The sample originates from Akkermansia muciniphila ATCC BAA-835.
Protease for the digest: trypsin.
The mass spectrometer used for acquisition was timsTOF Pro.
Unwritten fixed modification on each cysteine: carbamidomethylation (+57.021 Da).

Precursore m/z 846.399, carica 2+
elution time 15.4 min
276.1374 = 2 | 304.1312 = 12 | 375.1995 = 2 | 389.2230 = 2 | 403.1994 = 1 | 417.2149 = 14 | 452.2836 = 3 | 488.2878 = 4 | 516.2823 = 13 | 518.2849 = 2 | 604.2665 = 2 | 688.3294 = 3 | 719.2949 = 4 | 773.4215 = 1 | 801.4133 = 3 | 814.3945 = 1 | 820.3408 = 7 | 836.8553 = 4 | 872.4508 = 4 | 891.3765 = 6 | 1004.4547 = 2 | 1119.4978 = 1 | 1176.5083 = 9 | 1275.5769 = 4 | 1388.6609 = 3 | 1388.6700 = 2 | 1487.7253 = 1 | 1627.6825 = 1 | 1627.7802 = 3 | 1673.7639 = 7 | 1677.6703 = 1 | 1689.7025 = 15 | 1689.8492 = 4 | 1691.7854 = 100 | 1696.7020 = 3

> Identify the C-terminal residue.
The residue is arginine (R).

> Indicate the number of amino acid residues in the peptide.
Peptide length = 16 residues.

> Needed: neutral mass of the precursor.
The calculation (m/z − 1.00728) × 2 returns 1690.783 Da.

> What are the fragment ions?
y3 at 375.1995, y5 at 604.2665, y6 at 719.2949, y7 at 820.3408, y8 at 891.3765, y9 at 1004.4547, y11 at 1176.5083, y12 at 1275.5769, y14 at 1487.7253, b3 at 304.1312, b4 at 417.2149, b5 at 516.2823, b7 at 688.3294, b8 at 801.4133, b9 at 872.4508, b5-CH4SO at 452.2836, a3 at 276.1374, a4 at 389.2230, a5 at 488.2878, a8 at 773.4215, precursor-CH4SO 2+ at 814.3945, precursor at 1691.7854

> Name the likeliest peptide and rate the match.
M[+15.9949]GVIVGDLATDNDAER
Certainty: confident